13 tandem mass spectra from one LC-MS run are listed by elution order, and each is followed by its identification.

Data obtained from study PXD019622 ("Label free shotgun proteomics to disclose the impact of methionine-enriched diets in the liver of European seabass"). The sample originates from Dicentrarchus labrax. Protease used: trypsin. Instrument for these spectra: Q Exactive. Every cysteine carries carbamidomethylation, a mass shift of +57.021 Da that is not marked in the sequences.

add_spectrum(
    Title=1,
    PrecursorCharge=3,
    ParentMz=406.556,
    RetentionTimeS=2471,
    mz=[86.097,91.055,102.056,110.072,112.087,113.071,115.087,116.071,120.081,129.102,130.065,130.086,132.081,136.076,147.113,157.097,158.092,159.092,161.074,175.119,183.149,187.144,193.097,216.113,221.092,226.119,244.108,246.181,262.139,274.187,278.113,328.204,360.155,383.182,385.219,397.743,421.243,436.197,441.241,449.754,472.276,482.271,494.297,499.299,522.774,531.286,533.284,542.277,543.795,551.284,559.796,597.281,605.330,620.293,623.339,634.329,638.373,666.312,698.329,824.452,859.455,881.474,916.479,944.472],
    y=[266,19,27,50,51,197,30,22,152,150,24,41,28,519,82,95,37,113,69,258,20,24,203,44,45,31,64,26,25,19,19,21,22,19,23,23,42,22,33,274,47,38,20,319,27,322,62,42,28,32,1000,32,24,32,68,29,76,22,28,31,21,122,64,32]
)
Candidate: VGYGWRPQVR (0.99)
PTMs: none
Theoretical neutral mass: 1216.6465 Da
Matched intensity: 71%
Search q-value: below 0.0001
Assignments: 112.087 is Imm-R-NH3, 129.102 is a2, 136.076 is Imm-Y, 157.097 is b2, 158.092 is y1-NH3, 159.092 is Imm-W, 175.119 is y1, 193.097 is int. GY-CO, 216.113 is int. GW-CO, 221.092 is int. GY, 226.119 is int. PQ, 244.108 is int. GW, 274.187 is y2, 278.113 is int. GYG, 328.204 is y5^2+, 385.219 is y3-NH3, 421.243 is y6^2+, 441.241 is y7-NH3^2+, 449.754 is y7^2+, 482.271 is y4-NH3, 499.299 is y4, 522.774 is y8-NH3^2+, 531.286 is y8^2+, 551.284 is y9-NH3^2+, 559.796 is y9^2+, 638.373 is y5-NH3, 824.452 is y6-NH3, 881.474 is y7-NH3, 916.479 is a8, 944.472 is b8

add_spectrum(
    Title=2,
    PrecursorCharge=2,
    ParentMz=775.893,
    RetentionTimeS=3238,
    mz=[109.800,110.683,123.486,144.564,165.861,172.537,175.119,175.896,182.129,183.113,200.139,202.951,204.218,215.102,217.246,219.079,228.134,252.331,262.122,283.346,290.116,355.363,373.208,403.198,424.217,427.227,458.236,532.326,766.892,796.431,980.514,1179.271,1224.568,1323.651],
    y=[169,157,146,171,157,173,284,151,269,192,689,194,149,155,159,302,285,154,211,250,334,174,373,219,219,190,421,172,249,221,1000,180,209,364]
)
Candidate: QVVDEPSPQLPADR (0.90)
PTMs: none
Theoretical neutral mass: 1549.7736 Da
Matched intensity: 44%
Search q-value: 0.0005
Assignments: 175.119 is y1, 200.139 is a2, 215.102 is int. VD, 228.134 is b2, 424.217 is b4-H2O, 458.236 is y4, 766.892 is parent-H2O^2+, 796.431 is y7, 980.514 is y9, 1323.651 is y12

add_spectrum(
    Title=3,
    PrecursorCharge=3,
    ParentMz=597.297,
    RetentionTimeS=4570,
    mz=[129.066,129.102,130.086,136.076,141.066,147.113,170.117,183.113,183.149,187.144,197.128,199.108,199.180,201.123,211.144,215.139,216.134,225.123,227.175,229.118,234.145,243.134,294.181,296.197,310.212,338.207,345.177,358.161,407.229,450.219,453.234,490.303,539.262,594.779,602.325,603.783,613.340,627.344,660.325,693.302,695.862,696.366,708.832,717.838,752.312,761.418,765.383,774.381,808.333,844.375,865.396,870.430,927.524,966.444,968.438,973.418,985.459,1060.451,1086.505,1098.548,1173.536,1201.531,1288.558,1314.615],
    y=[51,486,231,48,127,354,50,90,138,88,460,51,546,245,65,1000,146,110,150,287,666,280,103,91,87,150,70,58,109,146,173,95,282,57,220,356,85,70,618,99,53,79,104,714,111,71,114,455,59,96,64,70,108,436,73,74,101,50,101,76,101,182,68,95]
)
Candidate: ELLDLELRDGGESESK (0.99)
PTMs: none
Theoretical neutral mass: 1788.8741 Da
Matched intensity: 65%
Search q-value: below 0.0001
Assignments: 129.102 is y1-H2O, 130.086 is y1-NH3, 147.113 is y1, 199.180 is int. LL-CO, 201.123 is int. LD-CO, 215.139 is a2, 216.134 is y2-H2O, 225.123 is b2-H2O, 227.175 is int. LL, 229.118 is int. LD, 234.145 is y2, 243.134 is b2, 338.207 is b3-H2O, 345.177 is y3-H2O, 358.161 is int. DLE, 450.219 is y4, 453.234 is b4-H2O, 539.262 is y10^2+, 594.779 is y11-H2O^2+, 603.783 is y11^2+, 660.325 is y12^2+, 693.302 is y7, 708.832 is y13-H2O^2+, 717.838 is y13^2+, 774.381 is y14^2+, 808.333 is y8

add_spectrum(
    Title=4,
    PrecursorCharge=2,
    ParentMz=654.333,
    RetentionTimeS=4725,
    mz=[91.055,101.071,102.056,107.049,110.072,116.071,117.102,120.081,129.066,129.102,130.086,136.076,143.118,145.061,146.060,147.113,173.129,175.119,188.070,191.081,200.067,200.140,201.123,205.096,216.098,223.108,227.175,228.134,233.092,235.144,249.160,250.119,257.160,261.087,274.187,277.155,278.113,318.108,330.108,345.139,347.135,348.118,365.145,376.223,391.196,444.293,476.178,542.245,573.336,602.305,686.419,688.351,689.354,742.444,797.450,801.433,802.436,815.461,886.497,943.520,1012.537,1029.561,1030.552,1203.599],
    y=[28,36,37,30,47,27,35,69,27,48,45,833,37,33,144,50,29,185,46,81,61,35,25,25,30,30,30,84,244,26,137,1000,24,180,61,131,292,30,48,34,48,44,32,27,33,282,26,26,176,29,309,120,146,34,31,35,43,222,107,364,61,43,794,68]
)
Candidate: NYSGAELEGLVR (0.99)
PTMs: none
Theoretical neutral mass: 1306.6517 Da
Matched intensity: 70%
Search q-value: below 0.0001
Assignments: 101.071 is int. GA-CO, 102.056 is Imm-E, 129.066 is int. GA, 136.076 is Imm-Y, 145.061 is int. SG, 175.119 is y1, 216.098 is int. SGA, 250.119 is a2, 257.160 is y2-NH3, 261.087 is b2-NH3, 274.187 is y2, 278.113 is b2, 345.139 is int. SGAE, 347.135 is b3-H2O, 348.118 is b3-NH3, 365.145 is b3, 444.293 is y4, 476.178 is b5-NH3, 573.336 is y5, 686.419 is y6, 797.450 is y7-H2O, 815.461 is y7, 886.497 is y8, 943.520 is y9, 1012.537 is y10-H2O, 1030.552 is y10

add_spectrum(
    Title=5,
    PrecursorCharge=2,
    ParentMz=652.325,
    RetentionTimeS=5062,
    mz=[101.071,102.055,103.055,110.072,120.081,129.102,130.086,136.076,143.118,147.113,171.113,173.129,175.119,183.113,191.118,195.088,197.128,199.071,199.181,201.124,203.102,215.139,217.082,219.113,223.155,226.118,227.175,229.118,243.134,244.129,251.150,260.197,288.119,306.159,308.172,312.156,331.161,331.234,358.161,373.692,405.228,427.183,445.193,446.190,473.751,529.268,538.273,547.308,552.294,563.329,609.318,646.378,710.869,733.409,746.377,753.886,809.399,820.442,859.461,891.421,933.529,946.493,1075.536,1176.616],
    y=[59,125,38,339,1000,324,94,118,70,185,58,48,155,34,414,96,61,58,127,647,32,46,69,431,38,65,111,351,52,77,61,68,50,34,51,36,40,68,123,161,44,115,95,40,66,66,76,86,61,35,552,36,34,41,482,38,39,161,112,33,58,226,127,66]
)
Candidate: DLESLHGFVMR (0.99)
PTMs: none
Theoretical neutral mass: 1302.6391 Da
Matched intensity: 62%
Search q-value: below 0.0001
Assignments: 102.055 is Imm-E, 110.072 is Imm-H, 120.081 is Imm-F, 175.119 is y1, 195.088 is int. HG, 199.071 is int. ES-H2O, 201.124 is a2, 215.139 is int. LE-CO, 217.082 is int. ES, 223.155 is int. LH-CO, 229.118 is b2, 243.134 is int. LE, 251.150 is int. LH, 306.159 is y2, 308.172 is int. LHG, 358.161 is b3, 373.692 is y6^2+, 405.228 is y3, 427.183 is b4-H2O, 445.193 is b4, 473.751 is y8^2+, 529.268 is y9-H2O^2+, 538.273 is y9^2+, 552.294 is y4, 609.318 is y5, 746.377 is y6, 859.461 is y7, 946.493 is y8, 1075.536 is y9

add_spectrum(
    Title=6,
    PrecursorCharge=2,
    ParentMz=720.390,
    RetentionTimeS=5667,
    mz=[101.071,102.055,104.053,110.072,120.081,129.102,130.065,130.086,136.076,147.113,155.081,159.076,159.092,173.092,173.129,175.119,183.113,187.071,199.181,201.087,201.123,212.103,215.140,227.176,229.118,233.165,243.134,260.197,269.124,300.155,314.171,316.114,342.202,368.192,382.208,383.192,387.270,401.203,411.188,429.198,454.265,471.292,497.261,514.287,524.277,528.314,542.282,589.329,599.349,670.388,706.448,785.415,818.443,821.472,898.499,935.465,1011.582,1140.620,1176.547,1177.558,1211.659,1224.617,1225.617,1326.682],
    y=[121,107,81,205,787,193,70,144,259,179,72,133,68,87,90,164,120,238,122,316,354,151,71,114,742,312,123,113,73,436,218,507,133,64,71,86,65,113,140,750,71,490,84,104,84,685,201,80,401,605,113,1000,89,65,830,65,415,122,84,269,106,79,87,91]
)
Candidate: IDAELLDAAGPNLK (0.99)
PTMs: none
Theoretical neutral mass: 1438.7668 Da
Matched intensity: 76%
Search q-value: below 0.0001
Assignments: 102.055 is Imm-E, 129.102 is y1-H2O, 130.086 is y1-NH3, 147.113 is y1, 155.081 is int. GP, 159.076 is int. DA-CO, 173.092 is int. AE-CO, 187.071 is int. DA, 199.181 is int. LL-CO, 201.087 is int. AE, 201.123 is a2, 212.103 is int. PN, 215.140 is int. EL-CO, 227.176 is int. LL, 229.118 is b2, 243.134 is int. EL, 260.197 is y2, 269.124 is int. GPN, 300.155 is b3, 314.171 is int. AEL, 316.114 is int. DAE, 342.202 is int. LLD, 382.208 is int. GPNL, 401.203 is a4, 411.188 is b4-H2O, 429.198 is b4, 454.265 is y4-NH3, 471.292 is y4, 514.287 is a5, 524.277 is b5-H2O, 528.314 is y5, 542.282 is b5, 599.349 is y6, 670.388 is y7, 785.415 is y8, 898.499 is y9, 1011.582 is y10, 1140.620 is y11, 1211.659 is y12, 1326.682 is y13

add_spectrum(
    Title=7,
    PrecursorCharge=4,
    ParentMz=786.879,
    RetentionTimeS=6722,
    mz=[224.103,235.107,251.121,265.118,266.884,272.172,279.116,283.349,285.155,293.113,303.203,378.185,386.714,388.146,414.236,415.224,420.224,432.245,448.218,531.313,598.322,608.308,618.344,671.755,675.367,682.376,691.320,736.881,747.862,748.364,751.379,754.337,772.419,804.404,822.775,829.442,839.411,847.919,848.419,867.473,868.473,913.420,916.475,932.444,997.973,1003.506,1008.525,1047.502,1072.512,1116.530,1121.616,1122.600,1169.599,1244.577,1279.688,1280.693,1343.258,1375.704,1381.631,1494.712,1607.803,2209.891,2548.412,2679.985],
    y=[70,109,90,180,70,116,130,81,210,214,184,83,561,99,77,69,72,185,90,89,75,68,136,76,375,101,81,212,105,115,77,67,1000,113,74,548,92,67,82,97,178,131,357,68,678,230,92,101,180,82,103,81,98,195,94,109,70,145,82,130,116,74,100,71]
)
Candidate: VANYCSGHLLEHILSGGADFSSGPGSVEGVK (0.99)
PTMs: only the fixed ones
Theoretical neutral mass: 3143.4982 Da
Matched intensity: 62%
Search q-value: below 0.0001
Assignments: 235.107 is int. FS, 285.155 is b3, 303.203 is y3, 386.714 is y8^2+, 414.236 is y4-H2O, 415.224 is y9^2+, 420.224 is a4, 432.245 is y4, 448.218 is b4, 531.313 is y5, 618.344 is y6, 675.367 is y7, 691.320 is b12^2+, 747.862 is b13^2+, 748.364 is b13^2+ 13C, 772.419 is y8, 804.404 is b14^2+, 829.442 is y9, 839.411 is b15-NH3^2+, 847.919 is b15^2+, 848.419 is b15^2+ 13C, 916.475 is y10, 997.973 is b19^2+, 1003.506 is y11, 1244.577 is b11, 1381.631 is b12, 1494.712 is b13, 1607.803 is b14

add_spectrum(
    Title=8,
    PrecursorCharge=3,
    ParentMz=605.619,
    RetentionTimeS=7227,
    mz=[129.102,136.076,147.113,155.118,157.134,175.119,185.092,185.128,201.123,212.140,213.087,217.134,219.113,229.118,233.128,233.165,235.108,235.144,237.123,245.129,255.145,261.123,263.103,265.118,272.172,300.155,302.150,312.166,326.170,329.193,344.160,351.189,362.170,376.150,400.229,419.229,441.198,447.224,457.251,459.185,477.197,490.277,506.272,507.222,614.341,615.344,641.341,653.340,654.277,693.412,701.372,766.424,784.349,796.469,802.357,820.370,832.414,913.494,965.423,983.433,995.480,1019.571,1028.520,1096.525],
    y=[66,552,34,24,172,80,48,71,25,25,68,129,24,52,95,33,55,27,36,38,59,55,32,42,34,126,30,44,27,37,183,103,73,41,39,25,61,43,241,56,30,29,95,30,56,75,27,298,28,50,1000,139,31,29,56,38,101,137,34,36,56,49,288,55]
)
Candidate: ETIDPYTYMPFGAGPR (0.99)
PTMs: none
Theoretical neutral mass: 1813.8345 Da
Matched intensity: 62%
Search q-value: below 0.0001
Assignments: 136.076 is Imm-Y, 175.119 is y1, 201.123 is int. ID-CO, 213.087 is b2-H2O, 217.134 is int. PF-CO, 229.118 is int. ID, 233.128 is int. PY-CO, 237.123 is int. YT-CO, 245.129 is int. PF, 255.145 is y2-NH3, 261.123 is int. PY, 265.118 is int. YT, 272.172 is y2, 302.150 is int. PFG, 312.166 is y3-NH3, 326.170 is b3-H2O, 329.193 is y3, 344.160 is int. PYT-H2O, 351.189 is y7^2+, 362.170 is int. PYT, 376.150 is int. DPY, 400.229 is y4, 441.198 is b4-H2O, 457.251 is y5, 477.197 is int. DPYT, 701.372 is y7, 802.357 is b7-H2O, 820.370 is b7, 832.414 is y8, 965.423 is b8-H2O, 983.433 is b8, 995.480 is y9, 1096.525 is y10

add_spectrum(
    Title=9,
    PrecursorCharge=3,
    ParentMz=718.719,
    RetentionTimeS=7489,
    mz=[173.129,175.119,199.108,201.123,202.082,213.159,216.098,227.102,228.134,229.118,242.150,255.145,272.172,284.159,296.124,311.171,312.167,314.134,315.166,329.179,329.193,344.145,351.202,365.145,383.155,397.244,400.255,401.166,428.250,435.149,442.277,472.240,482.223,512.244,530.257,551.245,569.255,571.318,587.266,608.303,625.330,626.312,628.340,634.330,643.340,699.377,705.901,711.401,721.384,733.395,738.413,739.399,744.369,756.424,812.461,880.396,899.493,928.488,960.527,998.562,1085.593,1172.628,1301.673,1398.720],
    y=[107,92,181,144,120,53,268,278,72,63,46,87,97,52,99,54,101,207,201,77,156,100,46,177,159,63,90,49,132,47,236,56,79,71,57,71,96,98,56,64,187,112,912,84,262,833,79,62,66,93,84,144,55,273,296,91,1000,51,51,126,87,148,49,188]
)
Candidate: SQLSNLIPESSVSIAGELGPR (0.99)
PTMs: none
Theoretical neutral mass: 2153.1328 Da
Matched intensity: 81%
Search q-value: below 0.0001
Assignments: 173.129 is int. LS-CO, 175.119 is y1, 199.108 is int. PE-CO, 201.123 is int. LS, 202.082 is int. SN, 216.098 is b2, 227.102 is int. PE, 228.134 is int. NL, 242.150 is int. QL, 255.145 is y2-NH3, 272.172 is y2, 296.124 is int. PES-H2O, 311.171 is b3-H2O, 312.167 is y3-NH3, 314.134 is int. PES, 315.166 is int. LSN, 329.179 is b3, 329.193 is y3, 401.166 is int. PESS, 428.250 is int. LSNL, 442.277 is y4, 512.244 is b5-H2O, 530.257 is b5, 571.318 is y5, 587.266 is int. PESSVS, 625.330 is b6-H2O, 626.312 is b6-NH3, 628.340 is y6, 643.340 is b6, 699.377 is y7, 738.413 is b7-H2O, 739.399 is b7-NH3, 756.424 is b7, 812.461 is y8, 899.493 is y9, 998.562 is y10, 1085.593 is y11, 1172.628 is y12, 1301.673 is y13, 1398.720 is y14

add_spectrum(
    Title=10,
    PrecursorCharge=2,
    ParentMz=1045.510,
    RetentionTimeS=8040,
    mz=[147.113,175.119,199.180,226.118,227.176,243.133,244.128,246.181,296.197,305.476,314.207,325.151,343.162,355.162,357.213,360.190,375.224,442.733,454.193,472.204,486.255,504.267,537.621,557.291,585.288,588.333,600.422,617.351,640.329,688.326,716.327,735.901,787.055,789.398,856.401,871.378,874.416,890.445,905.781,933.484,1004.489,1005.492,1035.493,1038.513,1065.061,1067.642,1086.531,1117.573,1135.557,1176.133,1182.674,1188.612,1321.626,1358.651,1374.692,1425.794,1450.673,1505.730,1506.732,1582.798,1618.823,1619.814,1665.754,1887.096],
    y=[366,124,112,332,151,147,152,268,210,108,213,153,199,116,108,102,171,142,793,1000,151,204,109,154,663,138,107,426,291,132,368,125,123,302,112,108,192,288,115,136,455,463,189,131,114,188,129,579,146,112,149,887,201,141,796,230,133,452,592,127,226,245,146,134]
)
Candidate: (ac)-GDKELMWALNTGDLEEVK (0.99)
PTMs: acetylation on the N-terminus
Theoretical neutral mass: 2089.0038 Da
Matched intensity: 67%
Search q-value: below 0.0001
Assignments: 147.113 is y1, 243.133 is int. EL, 244.128 is int. DK, 246.181 is y2, 325.151 is b3-H2O, 343.162 is b3, 357.213 is y3-H2O, 375.224 is y3, 454.193 is b4-H2O, 472.204 is b4, 486.255 is y4-H2O, 504.267 is y4, 557.291 is a5, 585.288 is b5, 617.351 is y5, 716.327 is b6, 789.398 is y7, 890.445 is y8, 1004.489 is y9, 1005.492 is y9 13C, 1086.531 is b9, 1117.573 is y10, 1188.612 is y11, 1358.651 is b12, 1374.692 is y12, 1505.730 is y13, 1506.732 is y13 13C, 1618.823 is y14, 1619.814 is y14 13C

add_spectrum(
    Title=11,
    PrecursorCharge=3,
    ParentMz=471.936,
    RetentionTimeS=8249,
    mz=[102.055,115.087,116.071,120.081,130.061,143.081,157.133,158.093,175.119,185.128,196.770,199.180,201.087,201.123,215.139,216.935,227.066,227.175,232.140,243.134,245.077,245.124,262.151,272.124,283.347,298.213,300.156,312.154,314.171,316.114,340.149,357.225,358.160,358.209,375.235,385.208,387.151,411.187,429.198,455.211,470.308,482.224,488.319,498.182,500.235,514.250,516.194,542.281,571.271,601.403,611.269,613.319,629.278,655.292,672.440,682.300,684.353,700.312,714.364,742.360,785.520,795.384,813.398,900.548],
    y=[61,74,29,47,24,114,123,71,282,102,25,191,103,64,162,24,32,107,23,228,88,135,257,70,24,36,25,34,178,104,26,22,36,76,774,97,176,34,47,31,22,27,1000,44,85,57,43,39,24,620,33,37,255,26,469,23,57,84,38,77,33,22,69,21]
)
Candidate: LEAAEDIALLLSR (0.99)
PTMs: none
Theoretical neutral mass: 1412.7875 Da
Matched intensity: 89%
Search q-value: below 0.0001
Assignments: 102.055 is Imm-E, 115.087 is int. AA-CO, 143.081 is int. AA, 157.133 is int. IA-CO, 158.093 is y1-NH3, 175.119 is y1, 185.128 is int. IA, 199.180 is int. LL-CO, 201.087 is int. EA, 201.123 is int. LS, 215.139 is a2, 227.066 is int. ED-H2O, 227.175 is int. LL, 243.134 is b2, 245.077 is int. ED, 245.124 is y2-NH3, 262.151 is y2, 272.124 is int. EAA, 298.213 is int. IAL, 300.156 is int. DIA, 314.171 is b3, 316.114 is int. AED, 340.149 is int. EDI-H2O, 357.225 is y3-H2O, 358.160 is int. EDI, 358.209 is y3-NH3, 375.235 is y3, 385.208 is b4, 387.151 is int. AAED, 429.198 is int. AEDI, 470.308 is y4-H2O, 488.319 is y4, 514.250 is b5, 601.403 is y5, 611.269 is b6-H2O, 629.278 is b6, 672.440 is y6, 714.364 is a7, 742.360 is b7, 785.520 is y7, 795.384 is b8-H2O, 813.398 is b8, 900.548 is y8

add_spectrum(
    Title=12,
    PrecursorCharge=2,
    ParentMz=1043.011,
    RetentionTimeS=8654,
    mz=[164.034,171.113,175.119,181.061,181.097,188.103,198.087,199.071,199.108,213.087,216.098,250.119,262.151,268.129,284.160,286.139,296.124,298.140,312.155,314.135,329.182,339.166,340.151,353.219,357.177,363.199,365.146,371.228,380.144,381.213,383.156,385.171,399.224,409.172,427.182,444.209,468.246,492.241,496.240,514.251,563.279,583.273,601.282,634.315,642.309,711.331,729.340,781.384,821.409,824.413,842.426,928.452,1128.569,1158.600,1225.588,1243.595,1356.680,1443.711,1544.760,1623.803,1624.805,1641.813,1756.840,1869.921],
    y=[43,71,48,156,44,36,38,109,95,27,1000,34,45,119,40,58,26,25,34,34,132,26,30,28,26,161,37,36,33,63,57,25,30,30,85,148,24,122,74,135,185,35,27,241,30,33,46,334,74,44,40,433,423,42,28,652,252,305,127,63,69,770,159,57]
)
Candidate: SQLDPTSIDSLFFAAETSR (0.99)
PTMs: none
Theoretical neutral mass: 2084.0062 Da
Matched intensity: 89%
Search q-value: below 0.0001
Assignments: 171.113 is int. PT-CO, 175.119 is y1, 181.097 is int. PT-H2O, 188.103 is a2, 198.087 is b2-H2O, 199.071 is b2-NH3, 199.108 is int. PT, 213.087 is int. DP, 216.098 is b2, 262.151 is y2, 268.129 is int. PTS-H2O, 286.139 is int. PTS, 296.124 is int. DPT-H2O, 312.155 is b3-NH3, 314.135 is int. DPT, 329.182 is b3, 357.177 is int. QLD, 363.199 is y3, 399.224 is int. PTSI, 427.182 is b4-NH3, 444.209 is b4, 492.241 is y4, 514.251 is int. PTSID, 563.279 is y5, 601.282 is int. PTSIDS, 634.315 is y6, 642.309 is b6, 711.331 is b7-H2O, 729.340 is b7, 781.384 is y7, 821.409 is y15^2+, 824.413 is b8-H2O, 842.426 is b8, 928.452 is y8, 1128.569 is y10, 1225.588 is y11-H2O, 1243.595 is y11, 1356.680 is y12, 1443.711 is y13, 1544.760 is y14, 1623.803 is y15-H2O, 1624.805 is y15-H2O 13C, 1641.813 is y15, 1756.840 is y16, 1869.921 is y17

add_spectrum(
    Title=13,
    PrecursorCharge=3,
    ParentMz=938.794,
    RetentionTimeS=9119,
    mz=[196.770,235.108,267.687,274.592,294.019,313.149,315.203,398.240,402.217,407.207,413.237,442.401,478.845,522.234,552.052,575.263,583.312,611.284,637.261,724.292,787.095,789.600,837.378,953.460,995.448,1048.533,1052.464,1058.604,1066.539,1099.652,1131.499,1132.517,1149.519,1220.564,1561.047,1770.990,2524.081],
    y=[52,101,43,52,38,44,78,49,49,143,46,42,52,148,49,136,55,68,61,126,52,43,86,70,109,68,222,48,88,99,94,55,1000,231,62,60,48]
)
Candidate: YAETLFDILVAGGMLAPGGTLSDDMTR (0.90)
PTMs: none
Theoretical neutral mass: 2813.3616 Da
Matched intensity: 71%
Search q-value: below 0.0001
Assignments: 235.108 is b2, 313.149 is int. PGGT, 407.207 is y3, 522.234 is y4, 575.263 is y11^2+, 637.261 is y5, 724.292 is y6, 837.378 is y7, 953.460 is b8, 995.448 is y9, 1048.533 is b9-H2O, 1052.464 is y10, 1066.539 is b9, 1131.499 is y11-H2O, 1149.519 is y11, 1220.564 is y12